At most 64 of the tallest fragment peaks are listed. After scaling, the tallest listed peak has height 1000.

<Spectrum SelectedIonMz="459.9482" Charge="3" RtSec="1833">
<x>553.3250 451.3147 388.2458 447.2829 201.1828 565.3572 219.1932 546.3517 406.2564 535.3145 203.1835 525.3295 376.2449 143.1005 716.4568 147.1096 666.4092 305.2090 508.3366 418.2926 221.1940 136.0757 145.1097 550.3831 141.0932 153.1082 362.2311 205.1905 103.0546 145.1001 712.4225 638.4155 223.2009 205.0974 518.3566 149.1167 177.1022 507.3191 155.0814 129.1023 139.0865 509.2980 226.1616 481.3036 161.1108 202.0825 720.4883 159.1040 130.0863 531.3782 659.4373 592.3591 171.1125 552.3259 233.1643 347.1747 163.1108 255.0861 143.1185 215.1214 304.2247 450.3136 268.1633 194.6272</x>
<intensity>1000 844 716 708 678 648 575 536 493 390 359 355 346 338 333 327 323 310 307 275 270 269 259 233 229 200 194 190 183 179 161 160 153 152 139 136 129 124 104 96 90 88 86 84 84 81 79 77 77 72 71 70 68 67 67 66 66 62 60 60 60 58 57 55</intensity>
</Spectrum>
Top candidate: (+304.21)-TFIFGGK(+304.21) - firm
Mods: an iTRAQ 8-plex tag on the N-terminus and an iTRAQ 8-plex tag on K7 | Molecular formula: C52[13C]14H104N14[15N]2O15 | Mass error: -3.6 ppm | Explained intensity: 34% | Bond coverage: 6 of 6 | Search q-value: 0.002 | Precursor neutral mass: 1376.823 Da | Order not fixed by the main ion series: none
Annotation: 553.33 b2, 451.31 y1, 565.36 y3, 406.26 b1, 535.31 b2-18, 525.33 a2, 666.41 b3, 305.21 cleaved tag, 508.34 y2, 712.42 y4, 638.42 a3, 226.16 y1^2

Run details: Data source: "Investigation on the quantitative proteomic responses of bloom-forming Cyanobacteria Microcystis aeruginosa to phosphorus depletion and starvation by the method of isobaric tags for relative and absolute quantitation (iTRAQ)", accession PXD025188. Derived from Microcystis aeruginosa. Conditions of this sample: strain: FACHB-905; material: cells; medium: BG-11 with varied phosphorus; time: 7 days; mixed conditions: phosphorus 5.4 mg/L (2 replicates), 0.054 mg/L (3 replicates), 0 mg/L (3 replicates); fraction: SCX fraction 7. Digestion protease: trypsin. Recorded with HCD fragmentation (instrument: Q Exactive HF).